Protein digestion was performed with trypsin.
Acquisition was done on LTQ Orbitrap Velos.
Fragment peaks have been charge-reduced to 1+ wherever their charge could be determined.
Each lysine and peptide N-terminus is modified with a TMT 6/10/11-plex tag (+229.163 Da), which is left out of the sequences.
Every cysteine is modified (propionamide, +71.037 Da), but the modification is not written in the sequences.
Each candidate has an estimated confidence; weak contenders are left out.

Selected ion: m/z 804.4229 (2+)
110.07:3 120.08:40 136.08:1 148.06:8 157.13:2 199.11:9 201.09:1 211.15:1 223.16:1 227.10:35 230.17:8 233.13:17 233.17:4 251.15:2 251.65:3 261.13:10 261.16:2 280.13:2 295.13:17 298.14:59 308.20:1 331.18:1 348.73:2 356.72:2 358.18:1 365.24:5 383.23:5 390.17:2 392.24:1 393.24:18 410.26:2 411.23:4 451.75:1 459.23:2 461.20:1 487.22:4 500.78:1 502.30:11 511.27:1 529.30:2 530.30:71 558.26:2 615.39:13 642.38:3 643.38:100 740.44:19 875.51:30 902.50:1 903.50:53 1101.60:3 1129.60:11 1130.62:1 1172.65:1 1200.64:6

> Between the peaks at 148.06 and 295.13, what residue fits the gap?
Here the gap is 147.07, a match for phenylalanine (F) with its residue mass of 147.07.

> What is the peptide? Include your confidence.
YHLPYPEAIFE
Conf.: 99%

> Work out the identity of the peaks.
148.06 is y1; 295.13 is y2; 393.24 is b1; 530.30 is b2; 643.38 is b3; 740.44 is b4; 903.50 is b5; 500.78 is b6++; 1129.60 is b7; 1200.64 is b8; 365.24 is a1; 502.30 is a2; 615.39 is a3; 875.51 is a5; 1101.60 is a7; 199.11 is internal PE-CO; 201.09 is internal EA; 211.15 is internal LP; 223.16 is internal HL-CO; 227.10 is internal PE; 233.13 is internal PY-CO; 233.17 is internal IF-CO; 251.15 is internal HL; 261.13 is internal PY; 261.16 is internal IF; 280.13 is internal PEA-H2O; 298.14 is internal PEA; 358.18 is internal PYP; 390.17 is internal YPE; 411.23 is internal PEAI; 461.20 is internal YPEA; 487.22 is internal PYPE; 511.27 is internal HLPY; 558.26 is internal PYPEA; 110.07 is imm H; 120.08 is imm F; 136.08 is imm Y; 230.17 is whole tag

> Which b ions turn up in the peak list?
b1, b2, b3, b4, b5, b6, b7 and b8.